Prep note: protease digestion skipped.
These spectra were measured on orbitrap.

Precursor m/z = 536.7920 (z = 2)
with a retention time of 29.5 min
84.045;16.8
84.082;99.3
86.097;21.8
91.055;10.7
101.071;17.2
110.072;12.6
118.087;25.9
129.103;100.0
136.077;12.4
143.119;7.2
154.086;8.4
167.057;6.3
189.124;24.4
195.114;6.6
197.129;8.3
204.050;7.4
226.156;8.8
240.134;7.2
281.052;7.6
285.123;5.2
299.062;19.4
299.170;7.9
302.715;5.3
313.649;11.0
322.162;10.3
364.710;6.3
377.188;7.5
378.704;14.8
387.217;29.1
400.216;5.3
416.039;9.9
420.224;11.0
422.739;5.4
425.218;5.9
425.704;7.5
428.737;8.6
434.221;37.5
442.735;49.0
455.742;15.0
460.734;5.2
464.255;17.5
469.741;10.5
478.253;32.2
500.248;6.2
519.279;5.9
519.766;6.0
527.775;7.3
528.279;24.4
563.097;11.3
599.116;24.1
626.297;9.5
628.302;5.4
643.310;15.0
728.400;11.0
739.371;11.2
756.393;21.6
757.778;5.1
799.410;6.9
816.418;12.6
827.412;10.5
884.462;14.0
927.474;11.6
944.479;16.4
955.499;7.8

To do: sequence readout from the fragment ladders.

In neutral form, the 2+ precursor at m/z 536.7920 has a mass of 1071.569 Da.

From the C-terminus, the y series, with water plus one proton (19.018) as its origin:
y1 118.087: +99.069 = V
y2 189.124: +71.037 = A
y ion 816.418: +627.294 = an unassigned stretch
y ion 944.479: +128.061 = Q
Step from the last y ion to MH+: 128.10 = K

b ions, from the N-terminus, starting at a proton (1.007):
b ion 643.310: +642.303 = an unassigned stretch
b ion 756.393: +113.083 = L/I
b ion 884.462: +128.069 = Q
b ion 955.499: +71.037 = A
From the last b ion to the whole peptide (MH+ - H2O): 99.07 = V

Given the precursor mass, the b ion at 643.310 and the y ion at 816.418 break bonds that are 386.14 apart: an unassigned stretch

The steps fix KQ[gap 386.14]LQAV, where a mass stands for residues that they leave open. Leu and Ile weigh the same, so both are written L.

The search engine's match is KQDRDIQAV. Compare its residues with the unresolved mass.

386.14 = DRD (calculated 386.155)
Total: 1071.567 Da calculated, 1071.569 Da from the precursor.

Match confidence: 99%
Assignments: 84.045 (Q-NH3 immonium) | 84.082 (K-NH3 immonium) | 86.097 (L/I immonium) | 101.071 (Q immonium) | 118.087 (y1) | 189.124 (y2) | 240.134 (b2-NH3) | 299.170 (y3-H2O) | 313.649 (b5-NH3 2+) | 322.162 (b5 2+) | 378.704 (b6 2+) | 434.221 (b7-NH3 2+) | 442.735 (b7 2+) | 469.741 (b8-NH3 2+) | 478.253 (b8 2+) | 500.248 (internal DRDI) | 626.297 (b5-NH3) | 643.310 (b5) | 739.371 (b6-NH3) | 756.393 (b6) | 799.410 (y7-NH3) | 816.418 (y7) | 884.462 (b7) | 944.479 (y8) | 955.499 (b8)